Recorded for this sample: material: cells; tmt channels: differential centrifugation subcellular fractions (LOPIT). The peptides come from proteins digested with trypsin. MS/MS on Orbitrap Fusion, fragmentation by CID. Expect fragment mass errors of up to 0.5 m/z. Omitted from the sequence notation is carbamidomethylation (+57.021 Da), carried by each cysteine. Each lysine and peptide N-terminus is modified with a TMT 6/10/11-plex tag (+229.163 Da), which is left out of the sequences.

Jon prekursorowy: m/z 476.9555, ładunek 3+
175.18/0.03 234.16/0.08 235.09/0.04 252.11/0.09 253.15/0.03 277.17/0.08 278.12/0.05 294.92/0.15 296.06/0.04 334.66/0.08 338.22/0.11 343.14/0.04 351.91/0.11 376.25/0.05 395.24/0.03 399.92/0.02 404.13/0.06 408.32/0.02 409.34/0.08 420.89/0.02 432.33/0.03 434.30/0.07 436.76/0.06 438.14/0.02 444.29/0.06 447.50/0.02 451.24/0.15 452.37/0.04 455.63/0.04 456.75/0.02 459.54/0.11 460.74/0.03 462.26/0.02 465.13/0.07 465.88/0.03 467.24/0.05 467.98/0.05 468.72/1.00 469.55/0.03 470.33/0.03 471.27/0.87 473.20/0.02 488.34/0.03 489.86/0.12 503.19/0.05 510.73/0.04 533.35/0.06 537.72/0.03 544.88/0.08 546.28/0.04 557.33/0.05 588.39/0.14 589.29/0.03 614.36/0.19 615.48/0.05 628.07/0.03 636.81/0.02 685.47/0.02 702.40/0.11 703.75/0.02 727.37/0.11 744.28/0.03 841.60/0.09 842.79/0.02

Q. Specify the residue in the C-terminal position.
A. R (arginine).

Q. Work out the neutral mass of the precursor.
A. 1427.845 Da = 3 × (m/z − 1.00728).

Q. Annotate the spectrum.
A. y(1) = 175.18, y(2) = 338.22, y(3) = 451.24, y(4) = 588.39, y(4) 2+ = 294.92, y(5) = 702.40, y(5) 2+ = 351.91, y(6) 2+ = 408.32, y(7) 2+ = 436.76, b(2) = 444.29, b(3) = 557.33, b(4) = 614.36, b(5) = 727.37, b(6) = 841.60, b(7) 2+ = 489.86, prec-H2O 3+ = 471.27, y(3) 13C = 452.37, y(4) 13C = 589.29, b(4) 13C = 615.48, b(6) 13C = 842.79

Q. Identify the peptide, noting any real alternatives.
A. TLLGLNHIYR [confident, 99%]

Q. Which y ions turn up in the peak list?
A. y1, y2, y3, y4, y5, y6 and y7.